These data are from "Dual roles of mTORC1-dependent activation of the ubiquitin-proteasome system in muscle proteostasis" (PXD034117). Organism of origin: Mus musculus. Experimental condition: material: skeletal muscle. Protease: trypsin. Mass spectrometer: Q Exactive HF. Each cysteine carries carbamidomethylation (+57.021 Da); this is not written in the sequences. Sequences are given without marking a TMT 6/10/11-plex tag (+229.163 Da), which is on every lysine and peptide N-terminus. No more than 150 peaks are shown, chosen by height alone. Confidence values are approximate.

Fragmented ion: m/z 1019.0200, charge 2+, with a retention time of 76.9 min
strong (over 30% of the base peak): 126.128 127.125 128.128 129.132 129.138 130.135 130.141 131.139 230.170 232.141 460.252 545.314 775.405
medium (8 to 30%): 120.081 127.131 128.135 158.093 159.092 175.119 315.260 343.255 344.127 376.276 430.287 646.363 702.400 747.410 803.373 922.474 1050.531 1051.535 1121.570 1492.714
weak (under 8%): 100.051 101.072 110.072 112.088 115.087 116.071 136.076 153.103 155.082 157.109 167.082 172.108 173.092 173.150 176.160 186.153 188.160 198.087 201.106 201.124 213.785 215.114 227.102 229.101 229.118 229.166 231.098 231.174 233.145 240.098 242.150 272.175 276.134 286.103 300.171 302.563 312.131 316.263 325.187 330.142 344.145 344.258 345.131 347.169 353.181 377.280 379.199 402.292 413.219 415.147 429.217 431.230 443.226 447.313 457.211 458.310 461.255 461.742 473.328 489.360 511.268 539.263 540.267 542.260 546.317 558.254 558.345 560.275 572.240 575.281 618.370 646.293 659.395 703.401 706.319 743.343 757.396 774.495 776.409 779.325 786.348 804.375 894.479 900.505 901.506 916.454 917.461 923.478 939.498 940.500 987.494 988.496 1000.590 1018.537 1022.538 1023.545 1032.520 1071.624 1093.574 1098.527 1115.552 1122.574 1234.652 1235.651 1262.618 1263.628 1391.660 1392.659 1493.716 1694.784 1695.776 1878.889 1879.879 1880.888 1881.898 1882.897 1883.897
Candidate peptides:
* ISDTEFQALPMDLDGR: 0.99
PTMs: only the fixed ones; Chemical formula: C85[13C]4H142N21[15N]O30S; Monoisotopic mass: 2036.0087 Da; Precursor error: +8.2 ppm; Matched intensity: 83%; Cleavages seen: 15 of 15; Taxon: Mus musculus; Observed mass: 2036.025 Da; Stretches of unproven order: none
Assigned peaks:
175.119 y1 +R
232.141 y2 +G
347.169 y3 +D
460.252 y4 +L
575.281 y5 +D
706.319 y6 +M
803.373 y7 +P
916.454 y8 +L
987.494 y9 +A
1115.552 y10 +Q
1262.618 y11 +F
1391.660 y12 +E
1492.714 y13 +T
1694.784 y15 +SD
343.255 b1 +I
430.287 b2 +S
545.314 b3 +D
646.363 b4 +T
775.405 b5 +E
922.474 b6 +F
1050.531 b7 +Q
1121.570 b8 +A
1234.652 b9 +L
157.109 y1-18
158.093 y1-17
215.114 y2-17
330.142 y3-17
443.226 y4-17
558.254 y5-17
786.348 y7-17
1098.527 y10-17
757.396 b5-18
1032.520 b7-18
315.260 a1
402.292 a2
618.370 a4
747.410 a5
894.479 a6
1022.538 a7
1093.574 a8
201.106 int PM-28
201.124 int DL-28
229.101 int PM
229.118 int DL
231.098 int TE
276.134 int FQ
344.127 int PMD
344.145 int DLD
413.219 int ALPM
457.211 int LPMD
572.240 int PMDLD
101.072 Imm-Q
112.088 Imm-R-17
120.081 Imm-F
230.170 cleaved tag
126.128 reporter
127.125 reporter
127.131 reporter
128.128 reporter
128.135 reporter
129.132 reporter
129.138 reporter
130.135 reporter
130.141 reporter
131.139 reporter
231.174 cleaved tag M+1
233.145 y2 M+1
316.263 a1 M+1
344.258 b1 M+1
345.131 int PMD M+1
461.255 y4 M+1
546.317 b3 M+1
776.409 b5 M+1
804.375 y7 M+1
917.461 y8 M+1
923.478 b6 M+1
988.496 y9 M+1
1023.545 a7 M+1
1051.535 b7 M+1
1122.574 b8 M+1
1235.651 b9 M+1
1263.628 y11 M+1
1392.659 y12 M+1
1493.716 y13 M+1
1695.776 y15 M+1